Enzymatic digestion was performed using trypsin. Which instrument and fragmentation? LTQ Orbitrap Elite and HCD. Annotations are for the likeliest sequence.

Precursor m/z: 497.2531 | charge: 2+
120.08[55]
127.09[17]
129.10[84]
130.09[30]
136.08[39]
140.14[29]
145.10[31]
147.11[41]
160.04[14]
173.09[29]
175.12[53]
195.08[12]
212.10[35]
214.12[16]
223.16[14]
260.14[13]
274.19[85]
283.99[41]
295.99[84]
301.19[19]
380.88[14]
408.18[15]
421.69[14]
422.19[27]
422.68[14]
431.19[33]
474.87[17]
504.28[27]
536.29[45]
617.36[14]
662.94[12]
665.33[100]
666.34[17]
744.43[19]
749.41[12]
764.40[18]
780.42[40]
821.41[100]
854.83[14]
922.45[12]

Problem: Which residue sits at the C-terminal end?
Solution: Arginine (R).

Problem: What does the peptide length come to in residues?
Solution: It contains 9 residues.

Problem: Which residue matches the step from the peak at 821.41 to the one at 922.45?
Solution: Gap of 101.04 observed, consistent with residue mass 101.05 for threonine (T).

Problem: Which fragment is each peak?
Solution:
175.12	y1 +R
274.19	y2 +V
536.29	y4 +FD
665.33	y5 +E
764.40	y6 +V
821.41	y7 +G
922.45	y8 +T
173.09	b2 +AT
212.10	b3-H2O
145.10	a2
120.08	imm F

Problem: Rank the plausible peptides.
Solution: ATGVEFDVR
Assignment confidence: firm, 99%

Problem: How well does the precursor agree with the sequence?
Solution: The calculated value is m/z 497.2536, and the resulting error is -1.1 ppm.

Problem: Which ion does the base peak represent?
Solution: Assignment for m/z 665.33: y5, i.e. the last 5 residues (EFDVR), charge 1+.

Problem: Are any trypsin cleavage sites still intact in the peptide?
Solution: Missed cleavages: none.

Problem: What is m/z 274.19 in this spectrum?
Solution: The ion observed at m/z 274.19 is y2. It represents the last 2 residues (VR), charge 1+.